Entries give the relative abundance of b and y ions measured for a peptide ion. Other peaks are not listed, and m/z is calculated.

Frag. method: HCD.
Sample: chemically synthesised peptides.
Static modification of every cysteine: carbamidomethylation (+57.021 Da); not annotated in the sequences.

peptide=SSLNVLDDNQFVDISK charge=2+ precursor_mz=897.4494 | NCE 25
1293.632 (100) <y11>
1180.548 (68) <y10>
501.267 (45) <b5>
462.256 (38) <y4>
234.145 (33) <y2>
402.198 (30) <b4>
1065.521 (18) <y9>
1392.701 (18) <y12>
708.393 (13) <y6>
561.324 (11) <y5>
614.351 (11) <b6>
347.229 (10) <y3>
950.494 (10) <y8>
1506.743 (10) <y13>
810.417 (6) <y14^2>
288.155 (5) <b3>
836.451 (5) <y7>
147.113 (4) <y1>
729.378 (4) <b7>
753.875 (4) <y13^2>
175.071 (3) <b2>
844.405 (3) <b8>
1086.506 (3) <b10>
1233.575 (3) <b11>
1332.643 (3) <b12>
1447.670 (3) <b13>
1560.754 (3) <b14>
647.320 (2) <y11^2>
696.854 (2) <y12^2>
958.448 (2) <b9>

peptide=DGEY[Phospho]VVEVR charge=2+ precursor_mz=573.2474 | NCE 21
403.230 (100) <y3>
844.396 (94) <y6>
502.298 (91) <y4>
601.367 (69) <y5>
487.223 (58) <y7^2>
545.128 (53) <b4>
274.187 (52) <y2>
644.196 (46) <b5>
302.098 (43) <b3>
515.734 (42) <y8^2>
175.119 (35) <y1>
743.265 (28) <b6>
872.307 (19) <b7>
173.056 (16) <b2>
971.376 (11) <b8>
973.439 (7) <y7>

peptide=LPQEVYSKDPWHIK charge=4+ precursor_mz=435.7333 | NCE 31
680.388 (100) <y5>
340.698 (72) <y5^2>
147.113 (36) <y1>
397.256 (35) <y3>
795.415 (35) <y6>
260.197 (30) <y2>
505.775 (22) <y8^2>
583.335 (22) <y4>
587.306 (20) <y9^2>
468.245 (17) <b4>
542.947 (14) <y13^3>
211.144 (12) <b2>
462.259 (10) <y7^2>
923.510 (9) <y7>
567.314 (7) <b5>
701.362 (7) <y11^2>
636.840 (4) <y10^2>
1010.542 (4) <y8>
339.203 (3) <b3>
1173.605 (3) <y9>
398.211 (2) <y6^2>

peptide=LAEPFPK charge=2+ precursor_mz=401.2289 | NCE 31
244.166 (100) <y2>
488.287 (48) <y4>
688.366 (45) <y6>
185.128 (35) <b2>
391.234 (14) <y3>
147.113 (12) <y1>
617.329 (11) <y5>
314.171 (2) <b3>

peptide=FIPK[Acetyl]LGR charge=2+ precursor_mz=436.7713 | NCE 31
612.383 (100) <y5>
306.695 (75) <y5^2>
515.330 (13) <y4>
345.224 (11) <y3>
261.160 (4) <b2>
175.119 (3) <y1>
232.140 (2) <y2>

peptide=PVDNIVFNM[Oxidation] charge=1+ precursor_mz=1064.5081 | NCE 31
539.282 (100) <b5>
426.198 (92) <b4>
638.351 (34) <b6>
312.155 (33) <b3>
280.096 (21) <y2>
427.165 (17) <y3>
197.128 (12) <b2>
785.419 (10) <b7>
166.053 (8) <y1>
526.233 (7) <y4>
899.462 (3) <b8>

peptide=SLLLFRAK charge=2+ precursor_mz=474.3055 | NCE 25
374.251 (100) <y3>
747.488 (90) <y6>
634.404 (89) <y5>
201.123 (84) <b2>
521.319 (64) <y4>
314.207 (47) <b3>
430.789 (14) <y7^2>
730.461 (6) <b6>
427.292 (5) <b4>
147.113 (4) <y1>
218.150 (4) <y2>
801.498 (4) <b7>
317.705 (3) <y5^2>

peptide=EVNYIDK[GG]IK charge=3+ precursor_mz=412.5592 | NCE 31
617.362 (100) <y4>
730.446 (29) <y5>
343.161 (27) <b3>
260.197 (25) <y2>
502.335 (25) <y3>
147.113 (21) <y1>
229.118 (10) <b2>
506.225 (8) <b4>
893.509 (5) <y6>
365.727 (2) <y5^2>
447.258 (2) <y6^2>
309.184 (1) <y4^2>

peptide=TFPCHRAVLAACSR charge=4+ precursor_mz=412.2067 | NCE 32
422.182 (100) <y3>
493.219 (61) <y4>
262.151 (45) <y2>
650.822 (39) <y11^2>
564.256 (35) <y5>
175.119 (32) <y1>
570.806 (29) <y10^2>
249.123 (24) <b2>
485.240 (24) <b8^2>
466.568 (16) <y12^3>
541.782 (16) <b9^2>
677.340 (14) <y6>
435.706 (10) <b7^2>
577.300 (9) <b10^2>
211.594 (8) <y3^2>
247.113 (3) <y4^2>
699.348 (3) <y12^2>
847.445 (3) <y8>
502.277 (2) <y9^2>
969.472 (2) <b8>

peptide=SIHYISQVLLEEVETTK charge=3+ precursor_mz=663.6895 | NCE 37
501.246 (100) <b4>
835.404 (93) <y7>
928.489 (80) <b8>
338.182 (78) <b3>
948.488 (78) <y8>
614.330 (72) <b5>
829.420 (69) <b7>
349.208 (67) <y3>
706.362 (53) <y6>
478.251 (50) <y4>
577.319 (44) <y5>
248.160 (34) <y2>
701.362 (28) <b6>
147.113 (25) <y1>
1061.573 (25) <y9>
1041.573 (16) <b9>
201.123 (10) <b2>
415.214 (10) <b7^2>
464.748 (9) <b8^2>
521.290 (5) <b9^2>
351.184 (4) <b6^2>
1160.641 (3) <y10>
175.108 (2) <y3^2>
307.668 (2) <b5^2>
642.353 (2) <b11^2>
1154.657 (2) <b10>

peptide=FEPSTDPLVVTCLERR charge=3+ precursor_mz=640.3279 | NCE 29
821.933 (100) <y14^2>
621.853 (50) <y10^2>
773.406 (27) <y13^2>
729.890 (18) <y12^2>
277.118 (17) <b2>
679.366 (5) <y11^2>
175.119 (3) <y1>
331.220 (3) <y2>
166.114 (2) <y2^2>

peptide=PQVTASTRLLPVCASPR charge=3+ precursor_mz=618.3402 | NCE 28
814.451 (100) <y15^2>
764.917 (59) <y14^2>
226.119 (41) <b2>
878.480 (32) <y16^2>
786.393 (16) <y7>
714.393 (14) <y13^2>
325.187 (12) <b3>
534.314 (9) <b10^2>
678.874 (7) <y12^2>
393.700 (6) <y7^2>
477.772 (4) <b9^2>
590.271 (4) <y5>
635.358 (3) <y11^2>
1067.621 (3) <b10>
426.235 (1) <b4>
430.241 (1) <y4>
689.340 (1) <y6>
1012.561 (1) <y9>

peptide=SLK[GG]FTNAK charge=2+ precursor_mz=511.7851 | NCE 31
580.309 (100) <y5>
822.447 (100) <y6>
411.727 (39) <y6^2>
443.261 (37) <b3>
433.241 (35) <y4>
201.123 (22) <b2>
468.269 (17) <y7^2>
332.193 (16) <y3>
147.113 (13) <y1>
218.150 (12) <y2>
805.420 (7) <b6>
590.330 (4) <b4>
346.192 (3) <b5^2>
691.377 (3) <b5>
876.457 (3) <b7>
403.214 (2) <b6^2>
935.531 (2) <y7>